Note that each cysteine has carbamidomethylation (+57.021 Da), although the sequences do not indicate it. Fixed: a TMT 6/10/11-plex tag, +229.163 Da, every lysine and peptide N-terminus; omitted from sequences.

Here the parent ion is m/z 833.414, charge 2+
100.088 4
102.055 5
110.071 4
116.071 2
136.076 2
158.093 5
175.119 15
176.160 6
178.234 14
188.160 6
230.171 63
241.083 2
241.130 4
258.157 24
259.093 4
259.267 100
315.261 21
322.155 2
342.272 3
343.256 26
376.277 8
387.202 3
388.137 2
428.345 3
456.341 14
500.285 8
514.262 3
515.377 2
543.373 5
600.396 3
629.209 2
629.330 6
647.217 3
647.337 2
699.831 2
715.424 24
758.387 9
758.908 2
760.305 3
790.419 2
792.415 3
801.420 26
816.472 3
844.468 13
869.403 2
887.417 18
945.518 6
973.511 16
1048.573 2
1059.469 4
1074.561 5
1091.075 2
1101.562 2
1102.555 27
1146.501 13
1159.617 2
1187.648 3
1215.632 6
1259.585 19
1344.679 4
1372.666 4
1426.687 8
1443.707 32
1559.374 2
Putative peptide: ILSGDEEEIEM(+15.99)R
Match confidence: 99%
PTMs: oxidation on M11
Intensity explained: 62%
Bond coverage: 11 of 11
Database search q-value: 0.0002
Protein: DNA-directed RNA polymerase subunit beta (rpoB, P37870)
Residues: 1144-1155
Measured neutral mass: 1664.813 Da
Identified fragments: 102.055 = immonium E; 158.093 = y(1)-NH3; 175.119 = y(1); 230.171 = intact tag; 258.157 = y(2)-CH4SO; 315.261 = a(1); 322.155 = y(2); 343.256 = b(1); 387.202 = y(3)-CH4SO; 388.137 = int(EEE); 428.345 = a(2); 456.341 = b(2); 500.285 = y(4)-CH4SO; 515.377 = a(3); 543.373 = b(3); 600.396 = b(4); 629.330 = y(5)-CH4SO; 715.424 = b(5); 801.420 = precursor-CH4SO++; 816.472 = a(6); 844.468 = b(6); 887.417 = y(7)-CH4SO; 945.518 = a(7); 973.511 = b(7); 1059.469 = y(9)-CH4SO; 1074.561 = a(8); 1102.555 = b(8); 1146.501 = y(10)-CH4SO; 1187.648 = a(9); 1215.632 = b(9); 1259.585 = y(11)-CH4SO; 1344.679 = b(10)

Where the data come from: The material is from Bacillus subtilis PY79. Conditions of this sample: strain: PY79; material: mature spores; extract: high pH reversed-phase peptide fraction; fraction: 1. The proteins were cleaved with trypsin. These spectra were measured on Orbitrap Fusion.